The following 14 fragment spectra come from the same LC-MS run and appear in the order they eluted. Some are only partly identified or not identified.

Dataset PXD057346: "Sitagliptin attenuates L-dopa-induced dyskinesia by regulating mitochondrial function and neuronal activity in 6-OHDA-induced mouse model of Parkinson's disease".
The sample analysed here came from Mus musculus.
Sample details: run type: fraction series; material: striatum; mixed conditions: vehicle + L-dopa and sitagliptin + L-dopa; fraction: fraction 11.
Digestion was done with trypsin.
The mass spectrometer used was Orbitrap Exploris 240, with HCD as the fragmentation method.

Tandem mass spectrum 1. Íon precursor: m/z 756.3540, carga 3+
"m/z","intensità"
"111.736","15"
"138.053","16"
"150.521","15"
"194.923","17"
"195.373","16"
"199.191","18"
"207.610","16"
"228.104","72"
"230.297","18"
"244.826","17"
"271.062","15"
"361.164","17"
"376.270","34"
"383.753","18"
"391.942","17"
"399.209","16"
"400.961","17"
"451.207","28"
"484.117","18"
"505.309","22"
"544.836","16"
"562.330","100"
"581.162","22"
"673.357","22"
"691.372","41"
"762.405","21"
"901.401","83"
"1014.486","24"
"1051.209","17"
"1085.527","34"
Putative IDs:
1) LC[Carbamidomethyl]RVEQDLAM[Oxidation]GTDAEGEK[TMT6plex], fairly confident, 90%
Identified fragments:
376.270	y1
505.309	y2
562.330	y3
691.372	y4
762.405	y5
901.401	b7
451.207	b7 2+
1014.486	b8
1085.527	b9
673.357	y4-H2O

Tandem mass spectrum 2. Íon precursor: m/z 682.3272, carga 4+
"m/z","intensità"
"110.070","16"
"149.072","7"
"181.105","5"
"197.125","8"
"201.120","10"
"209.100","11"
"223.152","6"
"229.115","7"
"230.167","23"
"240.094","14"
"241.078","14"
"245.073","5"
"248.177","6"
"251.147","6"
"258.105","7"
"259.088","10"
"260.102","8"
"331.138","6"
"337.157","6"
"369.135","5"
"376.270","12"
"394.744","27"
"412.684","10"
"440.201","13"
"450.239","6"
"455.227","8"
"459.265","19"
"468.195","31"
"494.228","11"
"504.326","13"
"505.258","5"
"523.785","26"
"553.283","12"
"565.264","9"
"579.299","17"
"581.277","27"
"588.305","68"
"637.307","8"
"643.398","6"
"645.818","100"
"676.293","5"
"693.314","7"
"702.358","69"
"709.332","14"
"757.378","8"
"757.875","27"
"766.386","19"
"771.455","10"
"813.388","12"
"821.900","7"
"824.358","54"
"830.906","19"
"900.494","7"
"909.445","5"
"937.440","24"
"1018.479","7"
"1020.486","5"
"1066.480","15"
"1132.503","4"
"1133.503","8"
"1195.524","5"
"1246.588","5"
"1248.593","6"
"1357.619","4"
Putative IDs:
1) MQAHIQDLEEQLDEEEGARQK[TMT6plex], confident, 99%
Identified fragments:
376.270	y1
504.326	y2
394.744	y5 2+
459.265	y6 2+
523.785	y7 2+
588.305	y8 2+
645.818	y9 2+
702.358	y10 2+
766.386	y11 2+
830.906	y12 2+
260.102	b2
331.138	b3
468.195	b4
581.277	b5
709.332	b6
824.358	b7
412.684	b7 2+
937.440	b8
1066.480	b9
1195.524	b10
643.398	y3-NH3
771.455	y5-NH3
900.494	y6-NH3
579.299	y8-H2O 2+
637.307	y9-NH3 2+
757.378	y11-H2O 2+
757.875	y11-NH3 2+
821.900	y12-H2O 2+
440.201	a4
553.283	a5
909.445	a8
181.105	internal-AH-CO
201.120	internal-DL-CO
209.100	internal-AH
223.152	internal-HI-CO
229.115	internal-DL
240.094	internal-EQ-H2O
241.078	internal-EE-H2O
245.073	internal-DE
251.147	internal-HI
258.105	internal-EQ
259.088	internal-EE
337.157	internal-QAH
450.239	internal-QAHI
494.228	internal-HIQD
110.070	imm. H
230.167	tag ion

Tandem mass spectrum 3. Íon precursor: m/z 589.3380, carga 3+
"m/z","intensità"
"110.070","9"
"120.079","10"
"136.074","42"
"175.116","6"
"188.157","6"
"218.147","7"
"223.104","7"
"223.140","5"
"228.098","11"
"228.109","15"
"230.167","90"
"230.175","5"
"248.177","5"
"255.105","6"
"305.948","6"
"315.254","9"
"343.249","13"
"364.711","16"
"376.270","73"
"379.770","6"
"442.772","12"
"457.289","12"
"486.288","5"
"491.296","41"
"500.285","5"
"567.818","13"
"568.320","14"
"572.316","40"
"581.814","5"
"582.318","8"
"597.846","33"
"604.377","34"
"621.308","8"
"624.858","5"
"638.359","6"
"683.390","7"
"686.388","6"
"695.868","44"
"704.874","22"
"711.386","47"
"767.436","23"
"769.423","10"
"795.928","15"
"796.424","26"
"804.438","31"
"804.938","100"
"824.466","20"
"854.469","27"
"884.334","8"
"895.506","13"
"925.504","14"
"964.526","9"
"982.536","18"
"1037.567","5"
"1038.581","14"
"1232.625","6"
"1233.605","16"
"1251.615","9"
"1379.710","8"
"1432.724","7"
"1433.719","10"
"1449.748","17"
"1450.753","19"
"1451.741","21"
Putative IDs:
1) [TMT6plex]-LNDRLASYLDK[TMT6plex], confident, 99%
Identified fragments:
376.270	y1
491.296	y2
604.377	y3
767.436	y4
854.469	y5
925.504	y6
1038.581	y7
597.846	y8 2+
343.249	b1
457.289	b2
572.316	b3
364.711	b4 2+
500.285	b7 2+
581.814	b8 2+
638.359	b9 2+
695.868	b10 2+
711.386	b4-NH3
824.466	b5-NH3
895.506	b6-NH3
982.536	b7-NH3
315.254	a1
136.074	imm. Y
230.167	tag ion

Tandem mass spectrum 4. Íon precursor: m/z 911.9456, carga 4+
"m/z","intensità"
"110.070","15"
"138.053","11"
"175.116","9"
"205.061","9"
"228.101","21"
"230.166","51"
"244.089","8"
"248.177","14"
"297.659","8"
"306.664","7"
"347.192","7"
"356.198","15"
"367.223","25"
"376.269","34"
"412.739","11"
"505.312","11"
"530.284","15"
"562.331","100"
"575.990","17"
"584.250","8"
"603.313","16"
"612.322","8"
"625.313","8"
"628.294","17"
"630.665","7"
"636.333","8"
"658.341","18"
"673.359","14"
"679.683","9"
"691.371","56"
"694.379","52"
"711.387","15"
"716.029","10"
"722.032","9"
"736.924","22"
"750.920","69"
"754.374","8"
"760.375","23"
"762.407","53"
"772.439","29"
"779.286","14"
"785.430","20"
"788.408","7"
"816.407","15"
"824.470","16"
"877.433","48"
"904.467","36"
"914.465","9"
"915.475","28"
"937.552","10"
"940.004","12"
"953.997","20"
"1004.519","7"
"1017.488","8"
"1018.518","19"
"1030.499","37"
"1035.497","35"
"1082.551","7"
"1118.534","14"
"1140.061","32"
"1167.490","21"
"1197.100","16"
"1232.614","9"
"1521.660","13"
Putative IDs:
1) [TMT6plex]-HYQGTVDK[TMT6plex]LC[Trioxidation]RVEQDLAM[Oxidation]GTDAEGEK[TMT6plex], fairly confident, 85%
Identified fragments:
376.269	y1
505.312	y2
562.331	y3
691.371	y4
762.407	y5
877.433	y6
1035.497	y8
367.223	b1
530.284	b2
658.341	b3
816.407	b5
915.475	b6
1030.499	b7
694.379	b8 2+
750.920	b9 2+
904.467	b11 2+
603.313	b11 3+
953.997	b12 2+
636.333	b12 3+
1018.518	b13 2+
1082.551	b14 2+
722.032	b14 3+
1140.061	b15 2+
760.375	b15 3+
673.359	y4-H2O
1017.488	y8-H2O
1118.534	y9-CH4SO
788.408	a5
205.061	internal-M[Oxidation]G
244.089	internal-QD
110.070	imm. H
230.166	tag ion

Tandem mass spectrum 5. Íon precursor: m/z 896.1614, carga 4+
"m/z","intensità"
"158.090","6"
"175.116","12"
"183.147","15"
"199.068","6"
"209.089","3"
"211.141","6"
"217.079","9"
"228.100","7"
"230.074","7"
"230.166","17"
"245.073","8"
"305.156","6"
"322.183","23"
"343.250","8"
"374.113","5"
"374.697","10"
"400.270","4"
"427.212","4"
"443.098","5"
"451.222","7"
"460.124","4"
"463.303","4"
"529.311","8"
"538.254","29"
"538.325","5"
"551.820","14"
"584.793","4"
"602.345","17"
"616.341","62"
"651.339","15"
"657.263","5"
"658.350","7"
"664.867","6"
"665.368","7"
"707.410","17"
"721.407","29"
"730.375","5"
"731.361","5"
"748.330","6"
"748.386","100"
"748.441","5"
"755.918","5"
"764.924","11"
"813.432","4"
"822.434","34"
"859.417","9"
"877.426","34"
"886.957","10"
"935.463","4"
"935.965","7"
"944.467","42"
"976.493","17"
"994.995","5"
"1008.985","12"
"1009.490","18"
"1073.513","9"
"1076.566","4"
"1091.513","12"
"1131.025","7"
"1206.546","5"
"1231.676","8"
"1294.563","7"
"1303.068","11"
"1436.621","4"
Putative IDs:
1) [TMT6plex]-LGEESK[TMT6plex]EPLSDEDEEDNDDVEPISEFR as its M+1 isotope, fairly confident, 90%
Identified fragments:
175.116	y1
322.183	y2
451.222	y3
538.254	y4
651.339	y5
748.386	y6
374.697	y6 2+
877.426	y7
976.493	y8
1091.513	y9
1206.546	y10
343.250	b1
400.270	b2
529.311	b3
658.350	b4
551.820	b6 2+
1231.676	b7
616.341	b7 2+
664.867	b8 2+
721.407	b9 2+
764.924	b10 2+
822.434	b11 2+
886.957	b12 2+
944.467	b13 2+
1008.985	b14 2+
1073.513	b15 2+
1131.025	b16 2+
1303.068	b19 2+
158.090	y1-NH3
305.156	y2-NH3
730.375	y6-H2O
731.361	y6-NH3
859.417	y7-H2O
755.918	b10-H2O 2+
813.432	b11-H2O 2+
935.463	b13-H2O 2+
1294.563	b19-NH3 2+
183.147	internal-PL-CO
199.068	internal-ES-H2O
211.141	internal-PL
217.079	internal-ES
230.074	internal-DN
245.073	internal-DE
374.113	internal-EDE
427.212	internal-EPLS
460.124	internal-DNDD
657.263	internal-PLSDED
230.166	tag ion
665.368	b8 2+ isotope
935.965	b13-H2O 2+ isotope
1009.490	b14 2+ isotope

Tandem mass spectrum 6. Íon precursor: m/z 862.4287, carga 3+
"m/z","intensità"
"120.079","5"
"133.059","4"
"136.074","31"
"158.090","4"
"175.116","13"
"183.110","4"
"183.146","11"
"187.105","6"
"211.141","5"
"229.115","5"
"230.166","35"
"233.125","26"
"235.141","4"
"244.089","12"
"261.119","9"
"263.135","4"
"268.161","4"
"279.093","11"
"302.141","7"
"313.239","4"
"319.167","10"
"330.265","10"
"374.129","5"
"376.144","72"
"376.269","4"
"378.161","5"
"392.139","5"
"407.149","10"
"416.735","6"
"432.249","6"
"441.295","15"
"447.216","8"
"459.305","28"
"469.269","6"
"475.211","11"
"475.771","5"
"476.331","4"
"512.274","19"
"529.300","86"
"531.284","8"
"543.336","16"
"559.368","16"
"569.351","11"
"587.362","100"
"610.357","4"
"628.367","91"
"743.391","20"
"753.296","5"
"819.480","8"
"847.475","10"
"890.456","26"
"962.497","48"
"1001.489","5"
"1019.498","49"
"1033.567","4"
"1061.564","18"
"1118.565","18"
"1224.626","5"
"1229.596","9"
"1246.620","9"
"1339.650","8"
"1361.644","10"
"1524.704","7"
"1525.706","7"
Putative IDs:
1) K[TMT6plex]TQPYDVYDQVEFDVPIGSR, confident, 98%
Identified fragments:
175.116	y1
319.167	y3
432.249	y4
529.300	y5
628.367	y6
743.391	y7
890.456	y8
1019.498	y9
1118.565	y10
1246.620	y11
1361.644	y12
1524.704	y13
459.305	b2
587.362	b3
847.475	b5
962.497	b6
1061.564	b7
531.284	b7 2+
1224.626	b8
1339.650	b9
158.090	y1-NH3
302.141	y3-NH3
512.274	y5-NH3
610.357	y6-H2O
1001.489	y9-H2O
1229.596	y11-NH3
441.295	b2-H2O
569.351	b3-H2O
330.265	a1
559.368	a3
819.480	a5
1033.567	a7
183.146	internal-PI-CO
211.141	internal-PI
229.115	internal-VE
233.125	internal-PY-CO
235.141	internal-VY-CO
244.089	internal-DQ
261.119	internal-PY
263.135	internal-VY
268.161	internal-PIG
279.093	internal-YD
374.129	internal-EFD-H2O
376.144	internal-PYD
378.161	internal-YDV
392.139	internal-EFD
407.149	internal-YDQ
475.211	internal-PYDV
753.296	internal-PYDVYD
120.079	imm. F
136.074	imm. Y
230.166	tag ion
1525.706	y13 isotope

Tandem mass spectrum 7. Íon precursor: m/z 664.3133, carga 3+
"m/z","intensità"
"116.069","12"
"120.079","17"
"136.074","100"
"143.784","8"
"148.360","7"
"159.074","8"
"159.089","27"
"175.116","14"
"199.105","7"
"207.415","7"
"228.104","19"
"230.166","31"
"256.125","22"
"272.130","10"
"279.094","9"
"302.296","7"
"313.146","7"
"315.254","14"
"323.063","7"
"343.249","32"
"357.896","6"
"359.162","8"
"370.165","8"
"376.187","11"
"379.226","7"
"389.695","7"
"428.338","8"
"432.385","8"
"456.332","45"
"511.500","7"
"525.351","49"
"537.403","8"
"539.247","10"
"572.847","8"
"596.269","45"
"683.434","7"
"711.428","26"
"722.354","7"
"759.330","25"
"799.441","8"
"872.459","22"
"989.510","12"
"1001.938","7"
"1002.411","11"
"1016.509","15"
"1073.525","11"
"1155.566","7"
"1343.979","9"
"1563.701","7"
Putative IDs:
1) [TMT6plex]-LIS[Dehydrated]WYDNEYGYSNR, fairly confident, 90%
Identified fragments:
175.116	y1
376.187	y3
539.247	y4
596.269	y5
759.330	y6
1002.411	y8
343.249	b1
456.332	b2
525.351	b3
711.428	b4
989.510	b6
272.130	y2-NH3
359.162	y3-NH3
315.254	a1
428.338	a2
683.434	a4
279.094	internal-YD
136.074	imm. Y
159.089	imm. W
230.166	tag ion

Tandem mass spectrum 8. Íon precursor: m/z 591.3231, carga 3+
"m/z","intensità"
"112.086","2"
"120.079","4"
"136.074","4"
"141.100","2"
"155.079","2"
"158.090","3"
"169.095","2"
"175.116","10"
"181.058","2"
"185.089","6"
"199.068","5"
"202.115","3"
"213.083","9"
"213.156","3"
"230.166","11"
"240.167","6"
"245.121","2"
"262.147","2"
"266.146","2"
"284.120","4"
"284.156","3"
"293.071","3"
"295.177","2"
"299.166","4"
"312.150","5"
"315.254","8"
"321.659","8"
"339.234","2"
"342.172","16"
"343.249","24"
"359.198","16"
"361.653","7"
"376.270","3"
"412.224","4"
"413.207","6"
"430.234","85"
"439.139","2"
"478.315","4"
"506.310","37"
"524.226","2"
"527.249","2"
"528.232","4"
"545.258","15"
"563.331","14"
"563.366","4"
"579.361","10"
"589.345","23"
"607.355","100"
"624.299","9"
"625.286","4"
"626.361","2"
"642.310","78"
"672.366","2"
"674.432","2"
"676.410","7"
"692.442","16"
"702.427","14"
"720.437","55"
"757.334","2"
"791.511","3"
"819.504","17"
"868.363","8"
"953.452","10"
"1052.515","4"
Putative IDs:
1) [TMT6plex]-LYTLVLT[Dehydrated]DPDAPSR, fairly confident, 85%
Identified fragments:
175.116	y1
262.147	y2
359.198	y3
430.234	y4
545.258	y5
642.310	y6
321.659	y6 2+
757.334	y7
953.452	y9
1052.515	y10
343.249	b1
506.310	b2
607.355	b3
720.437	b4
819.504	b5
158.090	y1-NH3
245.121	y2-NH3
342.172	y3-NH3
412.224	y4-H2O
413.207	y4-NH3
527.249	y5-H2O
528.232	y5-NH3
624.299	y6-H2O
625.286	y6-NH3
589.345	b3-H2O
702.427	b4-H2O
315.254	a1
478.315	a2
579.361	a3
692.442	a4
791.511	a5
141.100	internal-AP-CO
169.095	internal-AP
181.058	internal-T[Dehydrated]D-H2O
185.089	internal-PS
199.068	internal-T[Dehydrated]D
213.083	internal-DP
213.156	internal-LV
284.120	internal-PDA
312.150	internal-LT[Dehydrated]D
112.086	imm. R-NH3
136.074	imm. Y
230.166	tag ion

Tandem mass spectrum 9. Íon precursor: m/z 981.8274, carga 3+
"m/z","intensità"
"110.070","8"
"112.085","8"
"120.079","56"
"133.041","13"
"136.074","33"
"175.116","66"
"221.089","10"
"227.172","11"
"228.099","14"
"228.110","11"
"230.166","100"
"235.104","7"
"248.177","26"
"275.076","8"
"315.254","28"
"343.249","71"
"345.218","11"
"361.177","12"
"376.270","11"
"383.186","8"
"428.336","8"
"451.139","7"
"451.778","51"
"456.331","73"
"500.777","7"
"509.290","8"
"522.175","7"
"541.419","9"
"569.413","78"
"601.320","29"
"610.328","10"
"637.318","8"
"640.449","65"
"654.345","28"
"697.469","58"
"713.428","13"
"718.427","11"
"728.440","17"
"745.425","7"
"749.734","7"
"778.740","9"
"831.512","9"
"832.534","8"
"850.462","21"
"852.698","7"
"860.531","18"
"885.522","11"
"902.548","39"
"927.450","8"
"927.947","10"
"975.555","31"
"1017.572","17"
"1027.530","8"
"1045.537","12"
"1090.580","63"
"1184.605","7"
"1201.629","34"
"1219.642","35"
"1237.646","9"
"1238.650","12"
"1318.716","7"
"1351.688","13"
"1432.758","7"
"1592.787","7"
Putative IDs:
1) [TMT6plex]-LLLAGYDDFNC[Carbamidomethyl]NVW[Oxidation]DALK[TMT6plex]ADR, fairly confident, 90%
Identified fragments:
175.116	y1
361.177	y3
718.427	y4
831.512	y5
902.548	y6
451.778	y6 2+
1017.572	y7
509.290	y7 2+
1219.642	y8
610.328	y8 2+
1318.716	y9
1432.758	y10
1592.787	y11
927.450	y13 2+
343.249	b1
456.331	b2
569.413	b3
640.449	b4
697.469	b5
860.531	b6
975.555	b7
1090.580	b8
1237.646	b9
1351.688	b10
885.522	y6-NH3
500.777	y7-NH3 2+
1201.629	y8-H2O
601.320	y8-H2O 2+
315.254	a1
428.336	a2
541.419	a3
832.534	a6
221.089	internal-GY
227.172	internal-LL
275.076	internal-NC[Carbamidomethyl]
451.139	internal-GYDD
112.085	imm. R-NH3
120.079	imm. F
133.041	imm. C(cam)
136.074	imm. Y
230.166	tag ion
927.947	y13 2+ isotope
1238.650	b9 isotope

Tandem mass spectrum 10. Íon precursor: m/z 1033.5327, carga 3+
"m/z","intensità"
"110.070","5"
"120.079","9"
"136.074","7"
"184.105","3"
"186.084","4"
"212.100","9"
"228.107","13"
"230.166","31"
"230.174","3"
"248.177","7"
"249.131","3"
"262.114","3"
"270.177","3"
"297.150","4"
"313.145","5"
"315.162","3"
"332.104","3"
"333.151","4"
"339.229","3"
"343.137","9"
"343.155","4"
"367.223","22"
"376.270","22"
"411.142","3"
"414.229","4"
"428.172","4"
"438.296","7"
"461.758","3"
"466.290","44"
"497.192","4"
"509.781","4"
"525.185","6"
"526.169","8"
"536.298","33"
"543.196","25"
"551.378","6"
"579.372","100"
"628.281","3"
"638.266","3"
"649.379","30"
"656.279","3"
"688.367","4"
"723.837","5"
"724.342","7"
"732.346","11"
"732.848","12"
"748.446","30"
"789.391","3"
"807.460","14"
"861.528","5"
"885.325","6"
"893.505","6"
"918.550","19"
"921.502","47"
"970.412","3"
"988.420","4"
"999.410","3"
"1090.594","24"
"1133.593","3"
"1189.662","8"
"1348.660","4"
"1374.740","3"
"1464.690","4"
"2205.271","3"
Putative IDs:
1) [TMT6plex]-HVIPMNPNTDDLFNAVGDGIVLC[Carbamidomethyl]K[TMT6plex] as its M+1 isotope, leaning, 70%
2) [TMT6plex]-HVIPMNPN[Deamidated]TDDLFNAVGDGIVLC[Carbamidomethyl]K[TMT6plex], doubtful, 20%
The 1 Da shift has two readings: isotope or deamidation.
Identified fragments for the leading candidate:
376.270	y1
536.298	y2
649.379	y3
748.446	y4
861.528	y5
918.550	y6
1090.594	y8
1189.662	y9
1374.740	y11
367.223	b1
466.290	b2
579.372	b3
807.460	b5
921.502	b6
509.781	b7 2+
1348.660	b10
732.346	b11 2+
723.837	b11-NH3 2+
339.229	a1
438.296	a2
551.378	a3
893.505	a6
184.105	internal-NP-CO
186.084	internal-NA
212.100	internal-NP
262.114	internal-FN
270.177	internal-GIV
313.145	internal-PNT
332.104	internal-TDD
333.151	internal-FNA
343.137	internal-PMN
343.155	internal-AVGD
428.172	internal-PNTD
543.196	internal-PNTDD
656.279	internal-PNTDDL
110.070	imm. H
120.079	imm. F
230.166	tag ion
724.342	b11-NH3 2+ isotope
732.848	b11 2+ isotope

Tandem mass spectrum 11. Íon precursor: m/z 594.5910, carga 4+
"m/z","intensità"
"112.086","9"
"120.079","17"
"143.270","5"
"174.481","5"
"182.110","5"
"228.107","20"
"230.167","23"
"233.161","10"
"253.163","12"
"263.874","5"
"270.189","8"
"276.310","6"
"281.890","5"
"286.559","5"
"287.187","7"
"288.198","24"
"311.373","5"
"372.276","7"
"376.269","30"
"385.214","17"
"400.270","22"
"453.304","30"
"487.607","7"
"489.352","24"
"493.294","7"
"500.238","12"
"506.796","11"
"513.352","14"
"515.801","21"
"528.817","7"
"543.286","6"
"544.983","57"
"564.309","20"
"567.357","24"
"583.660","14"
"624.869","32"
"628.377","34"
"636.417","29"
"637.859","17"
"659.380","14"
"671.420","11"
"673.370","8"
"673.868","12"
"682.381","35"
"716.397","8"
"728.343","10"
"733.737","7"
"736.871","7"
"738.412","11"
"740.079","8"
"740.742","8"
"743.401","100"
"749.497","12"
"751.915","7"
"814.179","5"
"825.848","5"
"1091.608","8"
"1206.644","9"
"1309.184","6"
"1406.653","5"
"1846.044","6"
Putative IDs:
1) [TMT6plex]-GLLDDLRN[Deamidated]DLDRLFLK[TMT6plex], confident, 99%
Identified fragments:
376.269	y1
489.352	y2
636.417	y3
749.497	y4
453.304	y5 2+
567.357	y7 2+
624.869	y8 2+
682.381	y9 2+
544.983	y11 3+
287.187	b1
400.270	b2
513.352	b3
628.377	b4
743.401	b5
506.796	b7 2+
564.309	b8 2+
673.868	y9-NH3 2+
751.915	y10-NH3 2+
372.276	a2
270.189	internal-LR
385.214	internal-DLR
500.238	internal-DDLR
112.086	imm. R-NH3
120.079	imm. F
230.167	tag ion

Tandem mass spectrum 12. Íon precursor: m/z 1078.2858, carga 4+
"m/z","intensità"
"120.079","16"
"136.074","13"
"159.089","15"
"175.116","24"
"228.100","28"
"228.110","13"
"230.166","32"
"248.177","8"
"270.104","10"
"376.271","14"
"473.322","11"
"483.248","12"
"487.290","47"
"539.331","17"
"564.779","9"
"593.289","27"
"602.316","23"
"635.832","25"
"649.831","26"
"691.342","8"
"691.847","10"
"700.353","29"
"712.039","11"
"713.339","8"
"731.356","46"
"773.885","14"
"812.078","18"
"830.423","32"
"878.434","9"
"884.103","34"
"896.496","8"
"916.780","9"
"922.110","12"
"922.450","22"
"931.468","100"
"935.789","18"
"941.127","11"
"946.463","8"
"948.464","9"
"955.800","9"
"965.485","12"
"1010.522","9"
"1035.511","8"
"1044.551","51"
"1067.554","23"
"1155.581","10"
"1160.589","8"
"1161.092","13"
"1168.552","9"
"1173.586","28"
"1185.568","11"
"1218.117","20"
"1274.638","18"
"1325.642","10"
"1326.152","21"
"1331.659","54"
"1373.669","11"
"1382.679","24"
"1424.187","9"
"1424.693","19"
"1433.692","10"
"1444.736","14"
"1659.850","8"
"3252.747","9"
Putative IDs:
1) [TMT6plex]-YRWTEYGLTFTEK[TMT6plex]WN[Deamidated]TDNTLGTEITVEDQLAR, tentative, 55%
2) [TMT6plex]-YRWTEYGLTFTEK[TMT6plex]WNTDNTLGTEITVEDQLAR as its M+1 isotope, doubtful, 35%
The 1 Da shift has two readings: isotope or deamidation.
Identified fragments for the leading candidate:
175.116	y1
487.290	y4
602.316	y5
731.356	y6
830.423	y7
931.468	y8
1044.551	y9
1173.586	y10
1274.638	y11
1331.659	y12
1444.736	y13
1382.679	y22 2+
922.110	y22 3+
965.485	b5
483.248	b5 2+
564.779	b6 2+
1185.568	b7
593.289	b7 2+
649.831	b8 2+
700.353	b9 2+
773.885	b10 2+
1067.554	b13 2+
712.039	b13 3+
1160.589	b14 2+
1218.117	b15 2+
1326.152	b17 2+
922.450	b18 3+
1433.692	b19 2+
713.339	y6-H2O
1155.581	y10-H2O
1373.669	y22-H2O 2+
948.464	b5-NH3
1168.552	b7-NH3
691.342	b9-H2O 2+
120.079	imm. F
136.074	imm. Y
159.089	imm. W
230.166	tag ion
691.847	b9-H2O 2+ isotope
1161.092	b14 2+ isotope

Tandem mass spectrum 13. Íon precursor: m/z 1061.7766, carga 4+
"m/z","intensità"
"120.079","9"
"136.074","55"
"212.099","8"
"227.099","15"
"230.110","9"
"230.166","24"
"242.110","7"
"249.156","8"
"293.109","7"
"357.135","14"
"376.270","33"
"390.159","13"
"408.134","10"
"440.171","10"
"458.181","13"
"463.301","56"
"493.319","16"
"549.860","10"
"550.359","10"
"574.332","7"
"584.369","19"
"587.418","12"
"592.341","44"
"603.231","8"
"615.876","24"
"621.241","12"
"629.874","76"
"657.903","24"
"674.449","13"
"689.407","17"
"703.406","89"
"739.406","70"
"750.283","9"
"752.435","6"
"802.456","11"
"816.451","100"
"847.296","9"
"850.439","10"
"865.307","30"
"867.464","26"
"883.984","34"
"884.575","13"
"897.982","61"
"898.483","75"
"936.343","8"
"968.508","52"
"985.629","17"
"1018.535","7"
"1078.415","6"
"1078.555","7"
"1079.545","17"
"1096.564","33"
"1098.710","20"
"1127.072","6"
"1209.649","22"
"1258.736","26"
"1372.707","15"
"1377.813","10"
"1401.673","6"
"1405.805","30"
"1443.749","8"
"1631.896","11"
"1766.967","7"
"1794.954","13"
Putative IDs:
1) [TMT6plex]-K[TMT6plex]SPLTIC[Carbamidomethyl]FPEYPGSNTYEDAAAYIQTQFESK[TMT6plex] as its M+1 isotope, tentative, 60%
2) [TMT6plex]-K[TMT6plex]SPLTIC[Carbamidomethyl]FPEYPGSN[Deamidated]TYEDAAAYIQTQFESK[TMT6plex], doubtful, 25%
The 1 Da shift has two readings: isotope or deamidation.
Identified fragments for the leading candidate:
376.270	y1
463.301	y2
592.341	y3
739.406	y4
867.464	y5
968.508	y6
1096.564	y7
1209.649	y8
1372.707	y9
1443.749	y10
587.418	b1
674.449	b2
884.575	b4
985.629	b5
493.319	b5 2+
1098.710	b6
549.860	b6 2+
1258.736	b7
629.874	b7 2+
1405.805	b8
703.406	b8 2+
1631.896	b10
816.451	b10 2+
1794.954	b11
897.982	b11 2+
1018.535	b14 2+
574.332	y3-H2O
850.439	y5-NH3
1078.555	y7-H2O
1079.545	y7-NH3
1377.813	a8
1766.967	a11
212.099	internal-QT-H2O
227.099	internal-PE
230.110	internal-QT
242.110	internal-PGS
293.109	internal-EY
390.159	internal-PEY
408.134	internal-YED
120.079	imm. F
136.074	imm. Y
230.166	tag ion
550.359	b6 2+ isotope
898.483	b11 2+ isotope

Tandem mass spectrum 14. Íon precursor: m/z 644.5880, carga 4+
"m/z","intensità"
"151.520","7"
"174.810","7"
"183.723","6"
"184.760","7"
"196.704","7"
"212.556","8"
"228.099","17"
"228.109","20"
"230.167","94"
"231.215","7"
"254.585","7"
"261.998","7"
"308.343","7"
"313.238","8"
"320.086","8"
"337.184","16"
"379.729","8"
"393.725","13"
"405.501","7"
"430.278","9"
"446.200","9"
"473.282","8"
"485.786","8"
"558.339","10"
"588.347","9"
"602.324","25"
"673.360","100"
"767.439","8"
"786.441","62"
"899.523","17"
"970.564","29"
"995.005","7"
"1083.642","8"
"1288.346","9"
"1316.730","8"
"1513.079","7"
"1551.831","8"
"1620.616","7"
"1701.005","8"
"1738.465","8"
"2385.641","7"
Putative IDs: not identified